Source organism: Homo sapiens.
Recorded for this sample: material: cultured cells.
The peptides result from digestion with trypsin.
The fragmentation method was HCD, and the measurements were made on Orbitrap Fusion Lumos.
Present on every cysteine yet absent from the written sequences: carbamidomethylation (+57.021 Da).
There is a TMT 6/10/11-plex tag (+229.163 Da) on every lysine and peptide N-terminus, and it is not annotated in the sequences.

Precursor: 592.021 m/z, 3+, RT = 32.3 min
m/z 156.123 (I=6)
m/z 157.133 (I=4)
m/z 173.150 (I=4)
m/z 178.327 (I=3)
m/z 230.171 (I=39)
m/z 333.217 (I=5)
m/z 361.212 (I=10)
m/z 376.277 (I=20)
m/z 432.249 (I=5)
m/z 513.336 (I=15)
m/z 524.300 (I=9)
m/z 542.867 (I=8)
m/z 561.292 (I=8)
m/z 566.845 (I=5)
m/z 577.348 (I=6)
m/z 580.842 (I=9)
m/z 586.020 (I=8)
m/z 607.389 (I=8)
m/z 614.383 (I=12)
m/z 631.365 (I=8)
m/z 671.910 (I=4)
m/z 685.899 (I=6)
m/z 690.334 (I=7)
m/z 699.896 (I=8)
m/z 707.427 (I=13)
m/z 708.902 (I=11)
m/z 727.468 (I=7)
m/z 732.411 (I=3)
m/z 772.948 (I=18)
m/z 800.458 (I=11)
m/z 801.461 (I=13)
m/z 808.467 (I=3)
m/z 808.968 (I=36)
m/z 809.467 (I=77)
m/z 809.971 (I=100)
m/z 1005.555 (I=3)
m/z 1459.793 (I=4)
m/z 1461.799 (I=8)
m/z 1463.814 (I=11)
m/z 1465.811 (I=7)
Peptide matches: {"MAEEKLTHK": "99%"}
Elemental formula: C70[13C]12H139N16[15N]3O21S
Theoretical neutral mass: 1773.0427 Da
Cleavages seen: 8 of 8
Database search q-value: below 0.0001
Source protein: Stathmin (STMN1, P16949)
Neutral mass: 1773.041 Da
Order taken from the database: none
Annotation: 376.277 = y1 +K | 513.336 = y2 +H | 614.383 = y3 +T | 727.468 = y4 +L | 542.867 = y5++ +K | 607.389 = y6++ +E | 671.910 = y7++ +E | 707.427 = y8++ +A | 361.212 = b1 +M | 432.249 = b2 +A | 561.292 = b3 +E | 690.334 = b4 +E | 524.300 = b5++ +K | 580.842 = b6++ +L | 631.365 = b7++ +T | 699.896 = b8++ +H | 333.217 = a1 | 586.020 = parent-H2O+++ | 230.171 = tag ion